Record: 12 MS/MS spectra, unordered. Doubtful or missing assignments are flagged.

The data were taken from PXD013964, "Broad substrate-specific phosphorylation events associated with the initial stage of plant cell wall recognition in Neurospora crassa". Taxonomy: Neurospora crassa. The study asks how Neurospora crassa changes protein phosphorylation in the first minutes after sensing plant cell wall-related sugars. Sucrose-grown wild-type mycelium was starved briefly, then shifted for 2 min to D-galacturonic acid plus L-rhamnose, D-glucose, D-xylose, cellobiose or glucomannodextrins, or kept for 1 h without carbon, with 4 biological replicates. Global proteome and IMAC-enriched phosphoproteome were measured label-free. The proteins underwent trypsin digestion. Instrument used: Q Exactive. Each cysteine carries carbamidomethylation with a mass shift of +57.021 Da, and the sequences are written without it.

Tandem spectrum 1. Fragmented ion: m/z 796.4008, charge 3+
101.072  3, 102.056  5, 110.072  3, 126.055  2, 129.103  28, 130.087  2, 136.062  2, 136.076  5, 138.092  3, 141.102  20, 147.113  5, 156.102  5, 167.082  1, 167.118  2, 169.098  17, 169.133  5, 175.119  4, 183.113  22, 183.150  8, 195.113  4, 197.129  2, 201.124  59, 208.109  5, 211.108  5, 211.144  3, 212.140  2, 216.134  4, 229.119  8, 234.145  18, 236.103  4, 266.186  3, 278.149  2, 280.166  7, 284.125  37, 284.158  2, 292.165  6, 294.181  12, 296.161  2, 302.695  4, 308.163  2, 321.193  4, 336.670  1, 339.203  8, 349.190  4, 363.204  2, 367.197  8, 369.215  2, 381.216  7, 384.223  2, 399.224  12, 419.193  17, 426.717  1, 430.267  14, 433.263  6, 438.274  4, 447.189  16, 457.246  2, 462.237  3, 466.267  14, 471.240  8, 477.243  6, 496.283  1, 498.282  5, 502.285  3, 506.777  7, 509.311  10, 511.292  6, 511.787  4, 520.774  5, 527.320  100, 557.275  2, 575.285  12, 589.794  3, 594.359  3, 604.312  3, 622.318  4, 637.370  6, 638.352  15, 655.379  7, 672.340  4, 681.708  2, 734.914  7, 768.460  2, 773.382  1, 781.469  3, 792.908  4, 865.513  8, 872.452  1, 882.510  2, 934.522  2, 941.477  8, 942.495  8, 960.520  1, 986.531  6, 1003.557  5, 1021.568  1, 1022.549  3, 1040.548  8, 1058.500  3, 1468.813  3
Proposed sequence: EVPADYKPPTAVSS[Phospho]PIQPPVSK - 55%; else EVPADYKPPTAVS[Phospho]SPIQPPVSK - 40%
Protein: Coronin (crn, Q7RXM4); Location: 405-426; Measured neutral mass: 2386.181 Da
Fragment ions, taking the likeliest candidate:
101.072,immonium Q
102.056,a1
129.103,y1-H2O
130.087,y1-NH3
136.076,immonium Y
147.113,y1
201.124,a2
211.108,b2-H2O
216.134,y2-H2O
229.119,b2
234.145,y2
278.149,PPT-H2O internal
284.125,PAD internal
294.181,PPV internal
296.161,PPT internal
308.163,b3-H2O
339.203,PIQ internal
367.197,PPTA internal
369.215,PTAV internal
381.216,PPVS internal
430.267,y4
433.263,y8(2+)
447.189,PADY internal
466.267,PPTAV internal
509.311,y5-H2O
511.292,y10-H3PO4(2+)
527.320,y5
575.285,PADYK internal
637.370,y6-H2O
638.352,y6-NH3
655.379,y6
672.340,PADYKP internal
768.460,y7
792.908,y15(2+)
865.513,y8
1021.568,y10-H3PO4

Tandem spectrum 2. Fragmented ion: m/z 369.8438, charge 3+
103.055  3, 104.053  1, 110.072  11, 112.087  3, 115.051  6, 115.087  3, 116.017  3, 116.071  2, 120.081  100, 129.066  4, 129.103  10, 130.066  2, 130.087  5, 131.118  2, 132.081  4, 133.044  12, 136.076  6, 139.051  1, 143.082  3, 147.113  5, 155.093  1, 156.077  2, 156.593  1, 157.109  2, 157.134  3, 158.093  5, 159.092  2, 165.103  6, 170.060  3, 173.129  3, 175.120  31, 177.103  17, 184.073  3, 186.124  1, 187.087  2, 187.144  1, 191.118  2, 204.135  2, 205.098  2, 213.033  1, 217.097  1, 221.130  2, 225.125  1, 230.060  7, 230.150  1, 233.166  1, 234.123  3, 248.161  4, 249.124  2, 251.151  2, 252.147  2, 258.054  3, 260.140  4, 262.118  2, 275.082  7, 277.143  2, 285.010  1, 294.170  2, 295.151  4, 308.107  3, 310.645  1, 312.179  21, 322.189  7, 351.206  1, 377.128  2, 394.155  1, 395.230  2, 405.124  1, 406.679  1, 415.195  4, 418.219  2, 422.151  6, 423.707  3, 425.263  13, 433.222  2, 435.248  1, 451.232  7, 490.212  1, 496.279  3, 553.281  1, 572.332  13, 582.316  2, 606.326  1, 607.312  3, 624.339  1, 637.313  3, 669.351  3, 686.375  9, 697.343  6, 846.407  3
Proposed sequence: GGFCNFIHR - 99%
Mods: only the fixed ones; Error: +1.4 ppm; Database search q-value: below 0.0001; Protein: Splicing factor U2AF 23 kDa subunit (NCU03261, V5IPX9); Location: 159-167; Measured neutral mass: 1106.510 Da
Fragment ions:
110.072,immonium H
112.087,immonium R-NH3
115.051,b2
120.081,immonium F
133.044,immonium C(cam)
156.593,y2(2+)
157.109,y1-H2O
158.093,y1-NH3
175.120,y1
177.103,GF-CO internal
205.098,GF internal
234.123,a3
251.151,IH internal
262.118,b3
275.082,CN internal
294.170,y2-H2O
295.151,y2-NH3
308.107,FC internal
312.179,y2
394.155,a4
415.195,y6-NH3(2+)
422.151,b4
423.707,y6(2+)
425.263,y3
572.332,y4
669.351,y5-NH3
686.375,y5
846.407,y6

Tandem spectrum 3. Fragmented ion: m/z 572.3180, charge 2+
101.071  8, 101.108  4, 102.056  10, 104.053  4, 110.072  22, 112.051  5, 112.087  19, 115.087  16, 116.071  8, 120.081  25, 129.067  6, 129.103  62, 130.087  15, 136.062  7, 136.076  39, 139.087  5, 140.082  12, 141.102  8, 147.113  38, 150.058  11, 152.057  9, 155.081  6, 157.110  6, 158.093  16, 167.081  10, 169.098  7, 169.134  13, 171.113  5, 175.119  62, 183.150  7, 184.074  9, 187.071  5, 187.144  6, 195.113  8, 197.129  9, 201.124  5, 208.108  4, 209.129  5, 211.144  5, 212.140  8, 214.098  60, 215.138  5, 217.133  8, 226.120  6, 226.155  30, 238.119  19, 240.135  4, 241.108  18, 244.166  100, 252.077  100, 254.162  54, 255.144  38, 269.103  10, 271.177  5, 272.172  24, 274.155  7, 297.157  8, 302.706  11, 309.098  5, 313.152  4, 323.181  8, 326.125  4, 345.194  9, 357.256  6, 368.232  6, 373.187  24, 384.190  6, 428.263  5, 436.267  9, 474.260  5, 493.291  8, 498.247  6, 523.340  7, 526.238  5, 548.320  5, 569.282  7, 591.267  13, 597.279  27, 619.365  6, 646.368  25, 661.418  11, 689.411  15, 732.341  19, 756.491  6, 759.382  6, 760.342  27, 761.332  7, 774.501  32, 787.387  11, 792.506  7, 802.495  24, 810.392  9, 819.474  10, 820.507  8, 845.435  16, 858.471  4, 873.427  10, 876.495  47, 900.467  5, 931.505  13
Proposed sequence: RPS[Phospho]LGPVLPK - 99%
Mods: phosphorylation on S3; Error: +0.1 ppm; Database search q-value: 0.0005; Protein: Rho-GTPase-activating protein 8 (NCU09537, Q7S2C4); Location: 765-774; Measured neutral mass: 1142.621 Da
Fragment ions:
101.108,immonium K
112.087,immonium R-NH3
129.103,y1-H2O
130.087,y1-NH3
147.113,y1
226.155,y2-H2O
244.166,y2
254.162,b2
323.181,b3-H3PO4
436.267,b4-H3PO4
493.291,b5-H3PO4
591.267,b5
689.411,b7-H3PO4
787.387,b7
792.506,y8-H3PO4
802.495,b8-H3PO4
900.467,b8

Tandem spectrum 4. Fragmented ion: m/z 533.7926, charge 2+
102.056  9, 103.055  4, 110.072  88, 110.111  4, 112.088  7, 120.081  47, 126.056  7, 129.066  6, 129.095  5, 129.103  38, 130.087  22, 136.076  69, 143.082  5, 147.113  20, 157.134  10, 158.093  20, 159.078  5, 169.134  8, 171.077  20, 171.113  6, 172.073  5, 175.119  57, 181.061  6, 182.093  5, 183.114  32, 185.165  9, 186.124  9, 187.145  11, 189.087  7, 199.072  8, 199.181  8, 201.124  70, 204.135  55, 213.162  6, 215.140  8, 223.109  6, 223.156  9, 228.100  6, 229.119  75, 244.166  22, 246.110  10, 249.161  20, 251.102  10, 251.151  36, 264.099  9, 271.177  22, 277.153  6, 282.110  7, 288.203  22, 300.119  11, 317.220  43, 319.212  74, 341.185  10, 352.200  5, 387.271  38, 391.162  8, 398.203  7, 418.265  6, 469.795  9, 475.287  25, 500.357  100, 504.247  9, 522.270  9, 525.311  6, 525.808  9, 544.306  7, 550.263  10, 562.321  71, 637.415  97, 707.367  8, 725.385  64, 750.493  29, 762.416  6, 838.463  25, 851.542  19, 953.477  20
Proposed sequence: IDIYSGTLGK - 99%
Mods: none; Error: +0.0 ppm; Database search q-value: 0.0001; Protein: 5-aminolevulinate synthase, mitochondrial (alv-1, Q7RVY5); Location: 382-391; Measured neutral mass: 1065.571 Da
Fragment ions:
129.103,y1-H2O
130.087,y1-NH3
136.076,immonium Y
147.113,y1
186.124,y2-H2O
201.124,a2
204.135,y2
228.100,SGT-H2O internal
229.119,b2
246.110,SGT internal
317.220,y3
418.265,y4
475.287,y5
544.306,y6-H2O
562.321,y6
707.367,y7-H2O
725.385,y7
838.463,y8

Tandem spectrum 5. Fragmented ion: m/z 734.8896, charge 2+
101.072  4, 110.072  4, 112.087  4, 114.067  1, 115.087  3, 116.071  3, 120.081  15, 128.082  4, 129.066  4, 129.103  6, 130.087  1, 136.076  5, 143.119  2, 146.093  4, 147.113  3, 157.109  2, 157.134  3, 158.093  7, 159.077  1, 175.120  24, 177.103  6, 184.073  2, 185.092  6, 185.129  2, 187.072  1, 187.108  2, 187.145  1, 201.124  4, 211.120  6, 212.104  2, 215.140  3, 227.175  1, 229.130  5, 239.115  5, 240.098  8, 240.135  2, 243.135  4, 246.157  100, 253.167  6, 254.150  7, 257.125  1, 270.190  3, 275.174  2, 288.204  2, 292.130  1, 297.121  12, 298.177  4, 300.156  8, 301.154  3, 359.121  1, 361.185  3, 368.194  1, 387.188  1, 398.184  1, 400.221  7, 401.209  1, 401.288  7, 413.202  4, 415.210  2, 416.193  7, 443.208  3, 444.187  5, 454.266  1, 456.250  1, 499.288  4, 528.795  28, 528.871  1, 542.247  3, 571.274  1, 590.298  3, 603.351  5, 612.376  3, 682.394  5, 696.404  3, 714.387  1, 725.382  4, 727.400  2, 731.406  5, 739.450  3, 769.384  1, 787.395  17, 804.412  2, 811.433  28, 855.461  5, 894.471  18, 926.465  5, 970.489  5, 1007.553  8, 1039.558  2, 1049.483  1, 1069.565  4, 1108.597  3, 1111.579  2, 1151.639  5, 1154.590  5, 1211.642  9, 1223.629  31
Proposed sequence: [Acetyl]-AALDIRPSLEDAR - 99%
Mods: acetylation on the N-terminus; Error: -2.4 ppm; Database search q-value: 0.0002; Protein: Anthranilate synthase component I (trp-2, F5HB18); Location: 2-14; Measured neutral mass: 1467.765 Da
Fragment ions:
112.087,immonium R-NH3
157.109,y1-H2O
157.134,AL-CO internal
158.093,y1-NH3
159.077,DA-CO internal
175.120,y1
185.092,b2
185.129,AL internal
187.072,DA internal
201.124,SL internal
215.140,LE-CO internal
229.130,y2-NH3
243.135,LE internal
246.157,y2
298.177,b3
300.156,ALD internal
361.185,y3
413.202,b4
528.795,y9(2+)
542.247,PSLED internal
682.394,b6
769.384,y7-H2O
787.395,y7
926.465,y8-NH3
1039.558,y9-NH3
1108.597,b10
1154.590,y10-NH3
1223.629,b11

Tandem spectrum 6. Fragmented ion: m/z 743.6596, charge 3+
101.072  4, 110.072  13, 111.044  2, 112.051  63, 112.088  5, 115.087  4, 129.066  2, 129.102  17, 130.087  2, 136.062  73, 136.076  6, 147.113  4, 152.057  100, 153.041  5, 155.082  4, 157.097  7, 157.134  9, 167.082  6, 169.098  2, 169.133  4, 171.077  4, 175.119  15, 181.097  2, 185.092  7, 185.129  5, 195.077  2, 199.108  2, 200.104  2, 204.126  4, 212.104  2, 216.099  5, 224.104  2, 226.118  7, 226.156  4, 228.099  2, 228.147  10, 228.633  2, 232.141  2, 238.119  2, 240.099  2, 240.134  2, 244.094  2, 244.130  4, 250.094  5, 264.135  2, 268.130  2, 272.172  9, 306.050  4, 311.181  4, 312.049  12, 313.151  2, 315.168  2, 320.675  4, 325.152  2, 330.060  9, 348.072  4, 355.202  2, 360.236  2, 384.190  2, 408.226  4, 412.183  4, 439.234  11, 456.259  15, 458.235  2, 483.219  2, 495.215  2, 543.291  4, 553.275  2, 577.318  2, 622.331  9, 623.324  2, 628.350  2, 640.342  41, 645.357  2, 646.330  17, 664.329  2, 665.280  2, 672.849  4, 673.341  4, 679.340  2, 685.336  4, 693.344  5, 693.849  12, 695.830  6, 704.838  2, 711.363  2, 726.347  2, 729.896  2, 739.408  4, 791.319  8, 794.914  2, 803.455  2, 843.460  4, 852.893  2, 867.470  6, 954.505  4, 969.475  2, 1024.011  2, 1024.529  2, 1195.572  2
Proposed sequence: RAT[Phospho]QQGSPT[Phospho]STSGAVPSPPSR - 35%; else RAT[Phospho]QQGSPTS[Phospho]TSGAVPSPPSR - 15%; else RAT[Phospho]QQGSPTST[Phospho]SGAVPSPPSR - 15%; else RATQQGS[Phospho]PT[Phospho]STSGAVPSPPSR - 10%
Measured neutral mass: 2227.957 Da
Fragment ions, taking the likeliest candidate:
101.072,immonium Q
112.088,immonium R-NH3
175.119,y1
216.099,SGA internal
228.147,b2
228.633,y4(2+)
311.181,b3-H3PO4
315.168,SGAV internal
320.675,y6(2+)
355.202,AVPS internal
456.259,y4
495.215,b9-H3PO4(2+)
543.291,y5
622.331,y6-H2O
623.324,y6-NH3
640.342,y6
665.280,b5
711.363,b7-H3PO4
739.408,y7
791.319,b7-H2O
867.470,y9
954.505,y10

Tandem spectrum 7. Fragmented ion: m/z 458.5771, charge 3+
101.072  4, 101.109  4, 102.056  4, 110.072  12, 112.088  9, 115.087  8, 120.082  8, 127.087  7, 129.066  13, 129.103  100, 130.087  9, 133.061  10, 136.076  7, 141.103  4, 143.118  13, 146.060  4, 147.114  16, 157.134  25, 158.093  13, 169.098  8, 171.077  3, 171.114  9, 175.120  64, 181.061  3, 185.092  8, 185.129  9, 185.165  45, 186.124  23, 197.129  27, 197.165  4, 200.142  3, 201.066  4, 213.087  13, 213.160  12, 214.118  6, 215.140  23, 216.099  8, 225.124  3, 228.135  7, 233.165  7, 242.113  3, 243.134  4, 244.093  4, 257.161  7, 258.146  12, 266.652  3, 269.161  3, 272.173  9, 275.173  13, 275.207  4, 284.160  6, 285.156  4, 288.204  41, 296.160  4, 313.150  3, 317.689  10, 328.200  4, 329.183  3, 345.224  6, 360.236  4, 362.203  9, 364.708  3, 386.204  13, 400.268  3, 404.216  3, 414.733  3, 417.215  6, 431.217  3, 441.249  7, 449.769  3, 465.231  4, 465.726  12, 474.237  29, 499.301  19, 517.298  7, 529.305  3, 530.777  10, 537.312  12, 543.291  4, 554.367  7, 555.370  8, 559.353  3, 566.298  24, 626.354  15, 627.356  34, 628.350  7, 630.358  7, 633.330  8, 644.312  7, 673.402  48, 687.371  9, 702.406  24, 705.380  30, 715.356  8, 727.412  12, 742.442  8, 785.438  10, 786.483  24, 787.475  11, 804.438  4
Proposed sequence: EIAINTAESNRR - 99%
Mods: none; Error: +2.6 ppm; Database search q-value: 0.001; Protein: T-complex protein 1 subunit eta (NCU09700, Q7S2S6); Location: 142-153; Measured neutral mass: 1372.709 Da
Fragment ions:
102.056,a1
112.088,immonium R-NH3
158.093,y1-NH3
175.120,y1
215.140,a2
225.124,b2-H2O
243.134,b2
266.652,y4(2+)
296.160,b3-H2O
417.215,y7(2+)
465.231,y8-H2O(2+)
465.726,y8-NH3(2+)
474.237,y8(2+)
530.777,y9(2+)
566.298,y10(2+)
644.312,y5-NH3
715.356,y6-NH3

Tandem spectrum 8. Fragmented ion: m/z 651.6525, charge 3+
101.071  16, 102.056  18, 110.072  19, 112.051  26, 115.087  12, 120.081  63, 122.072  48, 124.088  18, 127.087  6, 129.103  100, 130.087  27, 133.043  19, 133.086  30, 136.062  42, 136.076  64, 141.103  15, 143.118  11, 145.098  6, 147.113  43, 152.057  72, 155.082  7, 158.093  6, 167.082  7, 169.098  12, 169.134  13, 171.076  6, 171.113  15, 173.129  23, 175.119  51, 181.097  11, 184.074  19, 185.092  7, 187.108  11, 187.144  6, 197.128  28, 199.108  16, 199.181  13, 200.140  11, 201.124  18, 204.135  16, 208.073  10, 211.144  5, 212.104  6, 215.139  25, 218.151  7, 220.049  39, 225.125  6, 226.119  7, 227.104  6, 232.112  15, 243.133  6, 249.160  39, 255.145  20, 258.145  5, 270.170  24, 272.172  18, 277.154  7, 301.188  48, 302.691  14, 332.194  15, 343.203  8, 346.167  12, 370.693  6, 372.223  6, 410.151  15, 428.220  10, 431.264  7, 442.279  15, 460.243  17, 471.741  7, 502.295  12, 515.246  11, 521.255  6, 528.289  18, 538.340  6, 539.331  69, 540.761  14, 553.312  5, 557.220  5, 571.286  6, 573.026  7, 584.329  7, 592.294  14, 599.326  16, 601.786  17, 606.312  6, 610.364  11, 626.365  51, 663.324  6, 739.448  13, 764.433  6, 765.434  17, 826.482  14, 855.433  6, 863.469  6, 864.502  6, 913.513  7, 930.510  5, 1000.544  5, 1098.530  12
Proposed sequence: KLS[Phospho]RDDSASSSLSPVAPR - 55%; else KLSRDDS[Phospho]ASSSLSPVAPR - 45%
Protein: Transcriptional regulator Ngg1 (NCU07383, Q7S2H9); Location: 186-203; Measured neutral mass: 1951.936 Da
Fragment ions, taking the likeliest candidate:
158.093,y1-NH3
175.119,y1
255.145,y2-NH3
270.170,y5(2+)
272.172,y2
428.220,b8-H3PO4(2+)
442.279,y4
471.741,b9-H3PO4(2+)
539.331,y5
626.365,y6
739.448,y7
826.482,y8
855.433,b8-H3PO4
913.513,y9
1000.544,y10

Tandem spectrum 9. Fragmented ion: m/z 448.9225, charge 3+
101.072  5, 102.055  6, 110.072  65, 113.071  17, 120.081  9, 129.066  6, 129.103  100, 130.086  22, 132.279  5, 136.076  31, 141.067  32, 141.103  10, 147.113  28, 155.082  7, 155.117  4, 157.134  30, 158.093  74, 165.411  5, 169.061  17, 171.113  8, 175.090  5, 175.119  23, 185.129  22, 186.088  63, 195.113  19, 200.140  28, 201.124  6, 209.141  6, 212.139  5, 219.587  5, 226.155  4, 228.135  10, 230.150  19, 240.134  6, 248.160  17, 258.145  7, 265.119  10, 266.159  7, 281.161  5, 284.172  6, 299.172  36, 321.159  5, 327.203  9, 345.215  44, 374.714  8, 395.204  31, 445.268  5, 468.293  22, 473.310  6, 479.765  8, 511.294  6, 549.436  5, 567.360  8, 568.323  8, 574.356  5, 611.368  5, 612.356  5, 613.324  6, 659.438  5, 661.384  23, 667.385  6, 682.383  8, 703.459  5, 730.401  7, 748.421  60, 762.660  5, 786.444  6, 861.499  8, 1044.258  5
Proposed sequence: NALANISSTKPTK - 99%
Mods: none; Error: +3.6 ppm; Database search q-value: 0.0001; Protein: Ribosomal RNA-processing protein 12 (NCU01675, Q1K5H7); Location: 1082-1094; Measured neutral mass: 1343.746 Da
Fragment ions:
129.103,y1-H2O
130.086,y1-NH3
147.113,y1
157.134,AL-CO internal
158.093,a2
169.061,b2-NH3
185.129,AL internal
186.088,b2
200.140,NI-CO internal
201.124,IS internal
226.155,KP internal
228.135,NI internal
230.150,y2-H2O
248.160,y2
281.161,b3-H2O
299.172,b3
327.203,y3-H2O
345.215,y3
374.714,y7(2+)
473.310,y4
479.765,y9-NH3(2+)
574.356,y5
661.384,y6
730.401,y7-H2O
748.421,y7
861.499,y8

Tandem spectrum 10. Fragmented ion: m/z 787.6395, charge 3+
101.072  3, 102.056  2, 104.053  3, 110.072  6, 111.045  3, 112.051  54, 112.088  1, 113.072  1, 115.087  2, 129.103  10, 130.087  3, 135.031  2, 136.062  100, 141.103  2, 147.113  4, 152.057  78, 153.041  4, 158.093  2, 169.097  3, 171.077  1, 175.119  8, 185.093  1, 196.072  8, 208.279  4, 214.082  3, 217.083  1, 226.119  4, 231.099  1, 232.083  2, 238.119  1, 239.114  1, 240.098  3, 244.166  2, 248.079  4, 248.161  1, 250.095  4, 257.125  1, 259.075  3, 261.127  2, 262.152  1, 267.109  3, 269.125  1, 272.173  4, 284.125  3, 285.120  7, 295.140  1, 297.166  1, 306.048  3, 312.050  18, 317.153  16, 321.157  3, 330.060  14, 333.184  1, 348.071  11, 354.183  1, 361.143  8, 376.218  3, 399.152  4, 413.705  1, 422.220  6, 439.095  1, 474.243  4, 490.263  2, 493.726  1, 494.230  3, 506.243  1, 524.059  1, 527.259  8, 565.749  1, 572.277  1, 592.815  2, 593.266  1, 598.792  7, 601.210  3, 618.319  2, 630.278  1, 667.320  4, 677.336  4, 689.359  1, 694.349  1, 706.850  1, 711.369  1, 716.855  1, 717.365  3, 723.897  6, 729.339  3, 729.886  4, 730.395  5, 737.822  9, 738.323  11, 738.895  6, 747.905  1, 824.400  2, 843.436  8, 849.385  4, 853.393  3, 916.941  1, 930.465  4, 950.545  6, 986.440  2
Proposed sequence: GSSAPADDSDSMT[Phospho]ESPQQNGATK - 40%; else GSSAPADDSDSMTES[Phospho]PQQNGATK - 25%; else GSSAPADDSDS[Phospho]MTESPQQNGATK - 20%
Protein: RanBD1 domain-containing protein (NCU06644, Q1K6W4); Location: 21-43; Measured neutral mass: 2359.897 Da
Fragment ions, taking the likeliest candidate:
101.072,immonium Q
102.056,immonium E
104.053,immonium M
129.103,y1-H2O
130.087,y1-NH3
147.113,y1
214.082,b3-H2O
248.161,y2
285.120,b4-H2O
376.218,y4
413.705,y8-NH3(2+)
422.220,y8(2+)
490.263,y5
618.319,y6
738.323,y14-H3PO4(2+)
843.436,y8
930.465,y9

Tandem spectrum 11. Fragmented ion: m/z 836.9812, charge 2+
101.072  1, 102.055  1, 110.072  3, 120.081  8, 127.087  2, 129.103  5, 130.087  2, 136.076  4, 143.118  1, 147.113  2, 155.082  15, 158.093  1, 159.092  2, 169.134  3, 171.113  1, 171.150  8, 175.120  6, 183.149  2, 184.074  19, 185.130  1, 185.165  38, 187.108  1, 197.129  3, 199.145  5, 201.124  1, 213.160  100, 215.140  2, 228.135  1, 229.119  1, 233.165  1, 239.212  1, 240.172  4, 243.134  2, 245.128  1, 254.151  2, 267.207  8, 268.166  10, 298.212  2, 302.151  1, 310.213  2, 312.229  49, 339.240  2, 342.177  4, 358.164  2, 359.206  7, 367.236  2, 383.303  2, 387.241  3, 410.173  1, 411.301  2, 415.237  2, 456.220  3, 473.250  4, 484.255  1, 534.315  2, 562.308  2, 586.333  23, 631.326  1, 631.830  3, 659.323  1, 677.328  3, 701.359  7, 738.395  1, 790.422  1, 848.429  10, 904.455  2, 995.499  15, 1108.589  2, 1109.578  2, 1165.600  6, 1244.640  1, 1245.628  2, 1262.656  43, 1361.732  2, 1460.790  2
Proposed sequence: VIVVPGIFFDLNPSR - 90%
Mods: none; Error: +7.8 ppm; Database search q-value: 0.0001; Protein: Aminotransferase (NCU03500, F5HES1); Location: 419-433; Measured neutral mass: 1671.948 Da
Fragment ions:
120.081,immonium F
127.087,PG-CO internal
143.118,GI-CO internal
155.082,PG internal
158.093,y1-NH3
169.134,VP-CO internal
171.113,GI internal
171.150,VV-CO internal
175.120,y1
185.165,a2
197.129,VP internal
199.145,VV internal
201.124,DL-CO internal
213.160,b2
228.135,LN internal
229.119,DL internal
245.128,y2-NH3
254.151,VPG internal
268.166,PGI internal
312.229,b3
342.177,y3-NH3
359.206,y3
367.236,VPGI internal
383.303,a4
410.173,FFD internal
411.301,b4
415.237,PGIF internal
456.220,y4-NH3
473.250,y4
562.308,PGIFF internal
586.333,y5
631.830,y11(2+)
677.328,PGIFFD internal
701.359,y6
848.429,y7
995.499,y8
1108.589,y9
1165.600,y10
1244.640,y11-H2O
1245.628,y11-NH3
1262.656,y11
1361.732,y12
1460.790,y13

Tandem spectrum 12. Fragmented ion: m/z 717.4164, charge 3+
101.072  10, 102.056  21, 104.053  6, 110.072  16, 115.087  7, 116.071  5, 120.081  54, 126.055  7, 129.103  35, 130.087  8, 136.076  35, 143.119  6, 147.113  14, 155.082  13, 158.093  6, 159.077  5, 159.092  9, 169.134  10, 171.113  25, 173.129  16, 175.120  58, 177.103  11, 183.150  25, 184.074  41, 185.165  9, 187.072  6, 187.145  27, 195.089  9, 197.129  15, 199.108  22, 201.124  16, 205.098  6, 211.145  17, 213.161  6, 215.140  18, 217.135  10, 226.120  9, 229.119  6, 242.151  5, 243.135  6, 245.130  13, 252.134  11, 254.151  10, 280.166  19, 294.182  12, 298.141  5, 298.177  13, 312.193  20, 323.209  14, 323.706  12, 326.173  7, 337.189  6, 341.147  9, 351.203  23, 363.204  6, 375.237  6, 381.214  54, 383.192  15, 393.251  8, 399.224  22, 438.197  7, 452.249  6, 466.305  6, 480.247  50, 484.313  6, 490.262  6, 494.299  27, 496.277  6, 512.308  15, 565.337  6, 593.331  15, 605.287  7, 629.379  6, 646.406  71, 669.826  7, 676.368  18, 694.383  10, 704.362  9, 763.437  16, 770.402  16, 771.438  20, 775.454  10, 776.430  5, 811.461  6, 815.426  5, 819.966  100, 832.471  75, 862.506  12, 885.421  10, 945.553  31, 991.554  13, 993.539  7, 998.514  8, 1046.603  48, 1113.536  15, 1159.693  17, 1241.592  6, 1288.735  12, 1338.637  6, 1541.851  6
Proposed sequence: TPLSIPPGVEITIGEPFVKR - 99%
Mods: none; Error: +5.9 ppm; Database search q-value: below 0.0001; Protein: Large ribosomal subunit protein uL6m (mrpl6, Q7RZF0); Location: 57-76; Measured neutral mass: 2149.227 Da
Fragment ions:
102.056,immonium E
120.081,immonium F
155.082,PG internal
158.093,y1-NH3
159.077,GE-CO internal
171.113,a2
173.129,LS-CO internal
175.120,y1
183.150,PL-CO internal
187.072,GE internal
187.145,IT-CO internal
197.129,IT-H2O internal
199.108,b2
201.124,LS internal
211.145,PL internal
215.140,IT internal
217.135,PF-CO internal
229.119,VE internal
243.135,EI internal
245.130,PF internal
252.134,PPG internal
254.151,PGV internal
280.166,PLS-H2O internal
294.182,b3-H2O
298.177,PLS internal
312.193,b3
323.706,y5(2+)
351.203,PPGV internal
375.237,FVK internal
381.214,b4-H2O
383.192,PGVE internal
399.224,b4
480.247,PPGVE internal
484.313,a5
494.299,b5-H2O
496.277,PGVEI internal
512.308,b5
593.331,PPGVEI internal
629.379,y5-NH3
646.406,y5
763.437,b8
771.438,y14(2+)
775.454,y6
811.461,y15-NH3(2+)
819.966,y15(2+)
832.471,y7
862.506,b9
945.553,y8
991.554,b10
1046.603,y9
1159.693,y10
1288.735,y11